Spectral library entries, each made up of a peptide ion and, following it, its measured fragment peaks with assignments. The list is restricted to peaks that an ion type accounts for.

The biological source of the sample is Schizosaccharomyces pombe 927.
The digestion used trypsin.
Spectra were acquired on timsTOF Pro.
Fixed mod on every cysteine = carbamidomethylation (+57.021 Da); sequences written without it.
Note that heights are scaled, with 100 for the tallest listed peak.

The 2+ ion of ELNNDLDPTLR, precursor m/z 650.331
339.164 4% = b3-H2O
344.118 7% = int(NND)
389.251 6% = y3
468.294 3% = y4-H2O
469.277 4% = y4-NH3
486.303 100% = y4
601.330 43% = y5
714.414 30% = y6
829.439 24% = y7
943.490 18% = y8
1040.494 10% = y9-NH3
1057.533 7% = y9
Match confidence: 99%

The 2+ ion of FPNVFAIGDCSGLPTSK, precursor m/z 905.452
245.127 2% = b2
305.089 2% = int(CSG)
311.170 4% = int(PNV)
341.158 4% = b3-H2O
359.170 9% = b3
414.235 2% = y4-H2O
430.244 18% = a4
432.245 36% = y4
458.239 26% = b4
529.279 10% = int(PNVFA)
577.315 7% = a5
602.351 3% = y6
605.310 11% = b5
642.363 4% = int(PNVFAI)
648.350 5% = a6
676.345 24% = b6
689.378 2% = y7
761.436 7% = a7
789.429 17% = b7
831.914 10% = y16²⁺
849.411 8% = y8
961.476 2% = b9
964.448 2% = y9
1021.461 27% = y10
1116.528 2% = y11-H2O
1134.554 12% = y11
1205.585 11% = y12
1352.655 9% = y13
1378.669 2% = b13
1644.783 3% = y16-H2O
1809.885 100% = p
Match confidence: 99%

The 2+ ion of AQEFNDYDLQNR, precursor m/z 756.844
289.160 43% = y2
417.215 49% = y3
530.308 75% = y4
590.266 26% = b5
628.303 14% = y5-NH3
645.335 69% = y5
808.392 73% = y6
851.318 14% = b7-NH3
923.422 100% = y7
1037.464 73% = y8
1184.526 56% = y9
1313.581 44% = y10
Match confidence: 99%

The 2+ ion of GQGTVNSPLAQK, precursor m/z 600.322
275.168 12% = y2
344.155 18% = b4
539.316 17% = y5-NH3
556.343 29% = y5
643.376 54% = y6
740.399 41% = y7-NH3
757.426 100% = y7
1014.570 30% = y10
Match confidence: 99%

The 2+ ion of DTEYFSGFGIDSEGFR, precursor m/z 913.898
328.113 88% = b3-H2O
346.124 79% = b3
481.190 39% = a4
491.186 20% = b4-H2O
509.184 62% = b4
514.242 20% = y9²⁺
586.274 10% = y11²⁺
595.282 75% = y5
638.251 37% = b5-H2O
656.256 23% = b5
710.312 73% = y6
715.289 12% = a6
743.287 19% = b6
806.371 37% = y7-NH3
823.394 14% = y7
880.409 86% = y8
905.388 16% = p-NH3²⁺
919.382 10% = a8
947.383 20% = b8
1027.482 47% = y9
1084.507 100% = y10
1171.529 41% = y11
1318.610 17% = y12
Match confidence: 99%